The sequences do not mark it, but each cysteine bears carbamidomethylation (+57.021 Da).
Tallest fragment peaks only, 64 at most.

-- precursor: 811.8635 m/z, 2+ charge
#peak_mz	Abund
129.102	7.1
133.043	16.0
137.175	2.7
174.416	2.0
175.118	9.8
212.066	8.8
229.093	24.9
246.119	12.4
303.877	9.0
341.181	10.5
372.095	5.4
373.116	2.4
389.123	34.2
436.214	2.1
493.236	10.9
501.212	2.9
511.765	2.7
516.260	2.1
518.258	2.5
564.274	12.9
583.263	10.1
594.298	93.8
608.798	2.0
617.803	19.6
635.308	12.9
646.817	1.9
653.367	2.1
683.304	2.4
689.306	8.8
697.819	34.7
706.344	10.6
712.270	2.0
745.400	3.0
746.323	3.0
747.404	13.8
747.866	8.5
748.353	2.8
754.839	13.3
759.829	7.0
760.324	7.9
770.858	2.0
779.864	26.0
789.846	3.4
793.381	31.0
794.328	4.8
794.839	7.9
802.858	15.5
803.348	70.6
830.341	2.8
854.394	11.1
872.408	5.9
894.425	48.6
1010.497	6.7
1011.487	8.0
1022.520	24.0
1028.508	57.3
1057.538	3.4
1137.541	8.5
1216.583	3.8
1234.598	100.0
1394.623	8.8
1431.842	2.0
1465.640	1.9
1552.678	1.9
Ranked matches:
- NNCPDKTSAAAGSSSR, almost certain
Mods: only the fixed ones
Molecular formula: C61H103N23O27S
Error: +0.6 ppm
Identified fragments: 175.118: y1, 436.214: y4, 493.236: y5, 564.274: y6, 635.308: y7, 706.344: y8, 793.381: y9, 894.425: y10, 1022.520: y11, 511.765: y11 2+, 1137.541: y12, 1234.598: y13, 617.803: y13 2+, 1394.623: y14, 697.819: y14 2+, 754.839: y15 2+, 229.093: b2, 389.123: b3, 830.341: b7, 1216.583: y13-H2O, 608.798: y13-H2O 2+, 689.306: y14-NH3 2+, 746.323: y15-NH3 2+, 212.066: b2-NH3, 372.095: b3-NH3, 712.270: b6-NH3, 802.858: precursor-H2O 2+, 803.348: precursor-NH3 2+, 341.181: int(PDK), 373.116: int(CPD), 501.212: int(CPDK), 133.043: imm C(cam)

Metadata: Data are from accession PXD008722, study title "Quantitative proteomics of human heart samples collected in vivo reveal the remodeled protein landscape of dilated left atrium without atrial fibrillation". The sample was sourced from Homo sapiens. Sample details: material: right atrium biopsy; clinical group: mitral valve regurgitation; fraction: 2. Digested with trypsin. Measured on Q Exactive (HCD).